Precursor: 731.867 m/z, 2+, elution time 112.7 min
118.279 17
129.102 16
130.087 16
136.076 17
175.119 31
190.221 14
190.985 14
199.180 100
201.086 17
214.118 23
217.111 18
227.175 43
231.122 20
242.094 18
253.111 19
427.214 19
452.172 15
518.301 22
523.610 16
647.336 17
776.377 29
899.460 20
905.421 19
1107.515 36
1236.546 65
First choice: LLETTEEELTER
How sure: confident
Mods: none; Monoisotopic mass: 1461.7199 Da; Intensity explained: 43%; Order taken from the database: E8-E11
Peak annotations: 199.180 -> a2, 227.175 -> b2, 1107.515 -> y9, 175.119 -> y1, 776.377 -> y6, 905.421 -> y7, 647.336 -> y5

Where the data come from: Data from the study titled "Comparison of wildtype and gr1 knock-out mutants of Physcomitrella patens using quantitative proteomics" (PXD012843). Organism of origin: Physcomitrium patens. Recorded for this sample: material: protonema; treatment: low light; mixed genotypes: wild type background (plastid roGFP2 sensor line) and gr1 knockout. The protein sample was treated with trypsin for digestion. The instrument was Q Exactive, and the fragmentation method was HCD.